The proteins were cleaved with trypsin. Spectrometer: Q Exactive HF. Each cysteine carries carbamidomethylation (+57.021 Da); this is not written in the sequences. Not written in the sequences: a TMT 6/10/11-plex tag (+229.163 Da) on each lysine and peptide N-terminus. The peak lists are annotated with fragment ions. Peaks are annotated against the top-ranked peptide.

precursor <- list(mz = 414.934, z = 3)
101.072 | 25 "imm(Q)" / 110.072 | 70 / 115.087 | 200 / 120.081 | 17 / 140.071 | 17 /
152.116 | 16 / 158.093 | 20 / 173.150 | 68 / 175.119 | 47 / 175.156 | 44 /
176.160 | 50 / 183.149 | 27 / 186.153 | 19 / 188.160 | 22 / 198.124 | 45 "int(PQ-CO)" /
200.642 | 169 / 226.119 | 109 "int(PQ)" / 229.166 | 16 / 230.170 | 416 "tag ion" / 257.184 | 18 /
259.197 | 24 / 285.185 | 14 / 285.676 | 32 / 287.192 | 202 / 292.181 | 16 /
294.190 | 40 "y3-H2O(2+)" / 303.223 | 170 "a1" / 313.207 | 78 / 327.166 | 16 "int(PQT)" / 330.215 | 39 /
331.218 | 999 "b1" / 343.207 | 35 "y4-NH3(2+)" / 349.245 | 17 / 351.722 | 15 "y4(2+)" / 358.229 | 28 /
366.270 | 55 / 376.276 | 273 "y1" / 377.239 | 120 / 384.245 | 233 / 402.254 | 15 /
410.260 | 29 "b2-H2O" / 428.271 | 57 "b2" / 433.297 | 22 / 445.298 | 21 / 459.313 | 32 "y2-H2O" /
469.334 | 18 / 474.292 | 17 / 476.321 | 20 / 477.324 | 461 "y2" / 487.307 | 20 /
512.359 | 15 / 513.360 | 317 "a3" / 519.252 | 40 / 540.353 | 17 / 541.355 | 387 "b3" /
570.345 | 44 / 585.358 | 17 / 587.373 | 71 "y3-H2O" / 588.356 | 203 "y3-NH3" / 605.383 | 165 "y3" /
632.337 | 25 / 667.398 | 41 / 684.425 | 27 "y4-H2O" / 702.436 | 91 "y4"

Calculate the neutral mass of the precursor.
Neutral mass: 1241.780 Da; formula: (m/z − 1.00728) × 3.

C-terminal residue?
Lysine, written K.

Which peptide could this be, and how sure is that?
1. TPIPQTK	99%

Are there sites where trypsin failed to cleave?
Zero.